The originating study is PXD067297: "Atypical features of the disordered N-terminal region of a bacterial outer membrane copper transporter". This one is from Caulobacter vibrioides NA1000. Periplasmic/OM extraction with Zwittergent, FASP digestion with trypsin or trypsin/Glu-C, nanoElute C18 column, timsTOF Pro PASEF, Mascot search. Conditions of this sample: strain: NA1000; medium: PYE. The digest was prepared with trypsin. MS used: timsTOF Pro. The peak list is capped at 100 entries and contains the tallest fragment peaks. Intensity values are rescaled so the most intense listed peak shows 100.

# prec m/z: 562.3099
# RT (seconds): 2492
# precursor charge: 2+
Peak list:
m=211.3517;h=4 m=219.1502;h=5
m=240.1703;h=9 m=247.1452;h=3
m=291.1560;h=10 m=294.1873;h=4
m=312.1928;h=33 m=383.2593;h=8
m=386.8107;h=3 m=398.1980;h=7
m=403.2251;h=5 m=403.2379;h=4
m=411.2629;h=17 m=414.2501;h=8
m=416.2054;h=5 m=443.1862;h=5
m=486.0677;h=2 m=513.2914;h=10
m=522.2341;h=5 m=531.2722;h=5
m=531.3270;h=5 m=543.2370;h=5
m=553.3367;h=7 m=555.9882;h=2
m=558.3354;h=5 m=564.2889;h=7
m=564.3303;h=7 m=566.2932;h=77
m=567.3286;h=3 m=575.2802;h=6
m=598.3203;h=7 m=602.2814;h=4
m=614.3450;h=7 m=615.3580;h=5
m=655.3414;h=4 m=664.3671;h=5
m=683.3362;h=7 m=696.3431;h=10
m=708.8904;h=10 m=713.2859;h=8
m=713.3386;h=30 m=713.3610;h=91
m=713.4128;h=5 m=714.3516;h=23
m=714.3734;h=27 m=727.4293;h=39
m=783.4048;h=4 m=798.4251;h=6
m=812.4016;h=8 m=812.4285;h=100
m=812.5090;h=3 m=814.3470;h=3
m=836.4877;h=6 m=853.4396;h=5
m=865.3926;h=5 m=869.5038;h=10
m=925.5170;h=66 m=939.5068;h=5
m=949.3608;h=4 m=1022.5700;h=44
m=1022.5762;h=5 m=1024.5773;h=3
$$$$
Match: TPIVFYIDR
ID confidence: 0.99
Not ruled out: none in contention
PTMs: none
Calculated mass: 1122.6073 Da
Share of listed intensity explained: 56%
Bond coverage: 6 of 8
Organism: Caulobacter vibrioides
Measured neutral mass: 1122.605 Da
Ions assigned: VF-CO internal = 219.1502; VF internal = 247.1452; b3 = 312.1928; y6-NH3 2+ = 398.1980; y3 = 403.2251; b4 = 411.2629; b5 = 558.3354; y4 = 566.2932; y5-NH3 = 696.3431; y5 = 713.3610; y6 = 812.4285; y7 = 925.5170; y8 = 1022.5700